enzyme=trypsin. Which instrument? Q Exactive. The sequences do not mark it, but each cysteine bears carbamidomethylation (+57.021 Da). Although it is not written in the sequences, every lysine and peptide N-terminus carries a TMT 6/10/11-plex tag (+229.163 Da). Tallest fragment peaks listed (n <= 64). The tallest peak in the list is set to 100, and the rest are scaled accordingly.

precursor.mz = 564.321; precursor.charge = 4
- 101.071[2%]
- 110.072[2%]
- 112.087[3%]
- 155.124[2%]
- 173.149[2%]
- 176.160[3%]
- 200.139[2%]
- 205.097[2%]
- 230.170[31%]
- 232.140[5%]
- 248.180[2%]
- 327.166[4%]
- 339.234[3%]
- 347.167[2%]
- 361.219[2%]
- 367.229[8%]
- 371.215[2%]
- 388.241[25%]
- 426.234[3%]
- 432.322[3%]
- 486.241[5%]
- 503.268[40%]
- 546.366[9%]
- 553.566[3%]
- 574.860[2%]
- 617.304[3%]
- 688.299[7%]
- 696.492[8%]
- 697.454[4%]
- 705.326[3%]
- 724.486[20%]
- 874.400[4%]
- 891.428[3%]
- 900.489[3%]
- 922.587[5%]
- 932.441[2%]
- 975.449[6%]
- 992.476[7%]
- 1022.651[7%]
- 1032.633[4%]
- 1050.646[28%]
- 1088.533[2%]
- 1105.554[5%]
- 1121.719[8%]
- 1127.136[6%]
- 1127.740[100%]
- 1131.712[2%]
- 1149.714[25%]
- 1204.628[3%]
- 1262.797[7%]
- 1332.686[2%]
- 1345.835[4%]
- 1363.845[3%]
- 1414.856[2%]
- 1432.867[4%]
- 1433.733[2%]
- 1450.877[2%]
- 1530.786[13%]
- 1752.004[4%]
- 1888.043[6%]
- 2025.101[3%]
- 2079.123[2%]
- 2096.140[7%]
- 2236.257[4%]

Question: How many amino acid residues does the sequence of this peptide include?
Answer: The peptide has 16 residues.

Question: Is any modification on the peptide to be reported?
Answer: Negative.

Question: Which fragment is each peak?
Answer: 232.140 y2 +GR, 388.241 y3 +R, 503.268 y4 +D, 705.326 y6 +SD, 891.428 y8 +SV, 992.476 y9 +T, 1105.554 y10 +I, 1204.628 y11 +V, 1332.686 y12 +Q, 1433.733 y13 +T, 1530.786 y14 +P, 1888.043 y15 +K, 367.229 b1 +H, 724.486 b2 +K, 922.587 b4 +PT, 1050.646 b5 +Q, 1149.714 b6 +V, 1262.797 b7 +I, 1363.845 b8 +T, 1450.877 b9 +S, 1752.004 b12 +VSD, 371.215 y3-NH3, 486.241 y4-NH3, 688.299 y6-NH3, 874.400 y8-NH3, 975.449 y9-NH3, 1088.533 y10-NH3, 1032.633 b5-H2O, 1131.712 b6-H2O, 1345.835 b8-H2O, 1432.867 b9-H2O, 339.234 a1, 696.492 a2, 1022.651 a5, 1121.719 a6, 327.166 int PTQ, 426.234 int PTQV, 101.071 imm. Q, 110.072 imm. H, 112.087 imm. R-NH3, 230.170 whole tag

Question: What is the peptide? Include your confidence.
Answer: HKPTQVITSVSDDRGR 99%